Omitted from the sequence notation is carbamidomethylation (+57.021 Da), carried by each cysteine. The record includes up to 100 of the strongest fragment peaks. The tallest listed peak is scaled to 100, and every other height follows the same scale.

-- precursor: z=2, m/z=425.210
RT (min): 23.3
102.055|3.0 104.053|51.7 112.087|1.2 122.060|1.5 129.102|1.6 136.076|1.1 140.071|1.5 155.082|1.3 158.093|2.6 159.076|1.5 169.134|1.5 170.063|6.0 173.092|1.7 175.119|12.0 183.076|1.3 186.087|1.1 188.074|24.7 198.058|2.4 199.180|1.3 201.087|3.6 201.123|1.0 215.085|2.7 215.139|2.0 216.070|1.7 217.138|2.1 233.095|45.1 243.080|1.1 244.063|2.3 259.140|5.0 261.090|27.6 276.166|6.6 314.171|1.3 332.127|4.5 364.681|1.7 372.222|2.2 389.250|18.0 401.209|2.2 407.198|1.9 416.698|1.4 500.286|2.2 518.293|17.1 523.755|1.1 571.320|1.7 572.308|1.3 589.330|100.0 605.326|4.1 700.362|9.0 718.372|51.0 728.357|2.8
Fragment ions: 102.06 = imm. E; 104.05 = imm. M; 112.09 = imm. R-NH3; 158.09 = y1-NH3; 173.09 = internal-EA-CO; 175.12 = y1; 183.08 = internal-EA-H2O; 201.09 = internal-EA; 215.14 = internal-LT; 233.10 = a2; 243.08 = b2-H2O; 259.14 = y2-NH3; 261.09 = b2; 276.17 = y2; 314.17 = internal-AEL; 332.13 = b3; 372.22 = y3-NH3; 389.25 = y3; 416.70 = precursor-NH3++; 500.29 = y4-H2O; 518.29 = y4; 571.32 = y5-H2O; 572.31 = y5-NH3; 589.33 = y5; 700.36 = y6-H2O; 718.37 = y6
Sequence: MEAELTR
Match confidence: 99%
Modified residues: none; Intensity explained: 84%; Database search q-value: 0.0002; Source protein: 60S ribosomal protein L3, putative (BN1205_068250, B9PMX8); Location: 143-149; Taxon: Toxoplasma gondii; Measured neutral mass: 848.405 Da; Order not fixed by the main ion series: none

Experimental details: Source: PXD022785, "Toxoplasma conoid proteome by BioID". Biological source: Toxoplasma gondii RH. Sample conditions: strain: RH Δku80 TATi; material: tachyzoites; treatment: biotin; dose: 150 µM; time: 24 h; medium: ED1 medium in human foreskin fibroblasts; extract: streptavidin pulldown. Digestion of the proteins employed trypsin. These spectra were measured on Q Exactive.